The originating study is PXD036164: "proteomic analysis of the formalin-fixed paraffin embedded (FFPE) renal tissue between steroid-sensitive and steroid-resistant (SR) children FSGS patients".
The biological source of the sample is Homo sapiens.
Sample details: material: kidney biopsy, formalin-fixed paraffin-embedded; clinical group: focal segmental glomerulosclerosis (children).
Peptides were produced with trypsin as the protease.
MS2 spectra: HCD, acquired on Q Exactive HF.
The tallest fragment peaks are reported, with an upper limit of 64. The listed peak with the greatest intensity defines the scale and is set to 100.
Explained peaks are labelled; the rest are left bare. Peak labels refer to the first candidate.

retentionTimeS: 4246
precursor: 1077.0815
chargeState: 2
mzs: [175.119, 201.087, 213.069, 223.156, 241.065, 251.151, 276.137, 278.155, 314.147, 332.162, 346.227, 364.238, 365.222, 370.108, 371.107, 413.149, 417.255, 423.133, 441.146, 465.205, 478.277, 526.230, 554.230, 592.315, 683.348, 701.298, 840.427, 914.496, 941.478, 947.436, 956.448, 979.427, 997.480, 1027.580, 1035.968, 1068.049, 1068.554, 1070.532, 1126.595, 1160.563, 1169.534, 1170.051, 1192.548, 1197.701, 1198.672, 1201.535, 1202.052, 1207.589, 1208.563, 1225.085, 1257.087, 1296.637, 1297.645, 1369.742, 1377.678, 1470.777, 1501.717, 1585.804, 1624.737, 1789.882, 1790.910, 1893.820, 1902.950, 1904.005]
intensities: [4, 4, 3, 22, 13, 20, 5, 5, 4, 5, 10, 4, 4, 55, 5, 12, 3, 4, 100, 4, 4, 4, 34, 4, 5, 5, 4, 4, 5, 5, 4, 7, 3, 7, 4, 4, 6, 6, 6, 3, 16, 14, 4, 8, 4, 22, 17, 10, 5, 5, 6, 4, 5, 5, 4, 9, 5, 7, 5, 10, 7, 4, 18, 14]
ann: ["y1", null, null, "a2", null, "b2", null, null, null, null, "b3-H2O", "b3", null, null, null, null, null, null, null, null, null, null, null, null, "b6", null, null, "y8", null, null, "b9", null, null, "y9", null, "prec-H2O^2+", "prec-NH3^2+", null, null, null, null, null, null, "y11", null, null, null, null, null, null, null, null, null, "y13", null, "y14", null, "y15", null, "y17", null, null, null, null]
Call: HILGFDTGDAVLNEAAQILR [probable, 90%]
PTMs: none
Molecular formula: C95H153N27O30
From protein: RNA transcription, translation and transport factor protein (RTRAF, Q9Y224)
Species: Homo sapiens
Neutral mass: 2152.148 Da